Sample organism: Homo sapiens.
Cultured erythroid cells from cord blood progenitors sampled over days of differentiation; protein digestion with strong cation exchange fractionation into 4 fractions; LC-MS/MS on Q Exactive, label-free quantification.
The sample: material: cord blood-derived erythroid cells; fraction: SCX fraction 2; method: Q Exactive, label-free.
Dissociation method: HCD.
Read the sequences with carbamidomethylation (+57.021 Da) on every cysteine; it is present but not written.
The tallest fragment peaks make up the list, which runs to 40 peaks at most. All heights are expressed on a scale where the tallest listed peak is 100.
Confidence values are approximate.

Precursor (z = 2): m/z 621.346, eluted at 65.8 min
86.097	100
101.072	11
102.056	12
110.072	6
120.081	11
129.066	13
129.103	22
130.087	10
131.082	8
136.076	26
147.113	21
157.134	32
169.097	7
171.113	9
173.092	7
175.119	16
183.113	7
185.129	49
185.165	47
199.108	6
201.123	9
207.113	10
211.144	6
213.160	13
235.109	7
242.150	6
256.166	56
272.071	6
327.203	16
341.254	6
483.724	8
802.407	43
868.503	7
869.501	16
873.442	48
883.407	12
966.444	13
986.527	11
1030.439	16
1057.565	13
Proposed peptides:
- IAALAGQDEVVR (90%)
Modifications: none
Chemical formula: C53H92N16O18
Theoretical neutral mass: 1240.6776 Da
Species: Homo sapiens
Observed mass: 1240.677 Da
Order not shown by the fragments: I1-A2, G6-V11
Interpreted peaks: 86.097 = immonium L/I, 256.166 = b3, 185.129 = b2, 873.442 = y8, 802.407 = y7, 157.134 = a2, 327.203 = int AALA, 175.119 = y1, 129.066 = int AG, 1057.565 = y10, 102.056 = immonium E, 986.527 = y9, 101.072 = immonium Q, 242.150 = int LAG